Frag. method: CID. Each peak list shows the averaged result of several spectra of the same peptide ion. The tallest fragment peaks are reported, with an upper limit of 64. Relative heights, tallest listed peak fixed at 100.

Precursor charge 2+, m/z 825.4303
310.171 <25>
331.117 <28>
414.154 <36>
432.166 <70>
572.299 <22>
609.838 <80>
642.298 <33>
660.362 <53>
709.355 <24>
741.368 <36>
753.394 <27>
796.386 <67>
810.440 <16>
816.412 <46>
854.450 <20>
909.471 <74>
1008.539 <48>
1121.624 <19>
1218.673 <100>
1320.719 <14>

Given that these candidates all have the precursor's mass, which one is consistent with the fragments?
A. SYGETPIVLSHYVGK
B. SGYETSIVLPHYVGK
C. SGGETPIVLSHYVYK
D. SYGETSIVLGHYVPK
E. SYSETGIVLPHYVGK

Answer: C

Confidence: 99%
Assignments: y2 310.171, b4 331.117, b5-H2O 414.154, b5 432.166, y4 572.299, y10++ 609.838, b7 642.298, y11++ 660.362, y5 709.355, b8 741.368, y13++ 753.394, y6 796.386, prec-H2O++ 816.412, b9 854.450, y7 909.471, y8 1008.539, y9 1121.624, y10 1218.673